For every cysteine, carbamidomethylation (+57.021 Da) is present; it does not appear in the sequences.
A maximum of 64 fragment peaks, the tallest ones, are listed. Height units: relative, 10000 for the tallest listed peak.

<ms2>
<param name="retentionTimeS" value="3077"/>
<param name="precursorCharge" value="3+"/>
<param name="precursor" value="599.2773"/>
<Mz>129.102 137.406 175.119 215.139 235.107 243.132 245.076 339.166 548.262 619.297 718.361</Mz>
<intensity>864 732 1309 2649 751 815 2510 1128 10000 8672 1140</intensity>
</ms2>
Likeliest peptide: ELSFEEVDEVAGANMR
Chance of being right: 90%
Modified residues: none | Calculated monoisotopic mass: 1794.8094 Da | Precursor mass error: +0.4 ppm | Intensity explained: 91% | Bonds covered: 5 of 15 | Protein: Killing protein CdzC (cdzC, A0A0H3IXM9) | Precursor neutral mass: 1794.810 Da | Stretches of unproven order: E1-L2, S3-E9, G12-M15
Peak labels: 175.119 (y1), 548.262 (y5), 619.297 (y6), 718.361 (y7), 243.132 (b2), 215.139 (a2), 235.107 (SF internal), 245.076 (DE internal)

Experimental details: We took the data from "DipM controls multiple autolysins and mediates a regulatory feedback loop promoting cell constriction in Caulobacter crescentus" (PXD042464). The sample material stems from Caulobacter vibrioides. Sample conditions: strain: NA1000 derivative; material: cells; extract: anti-FLAG co-immunoprecipitation after formaldehyde crosslinking. Cleavage enzyme: trypsin. Instrument = Q Exactive Plus; fragmentation = HCD.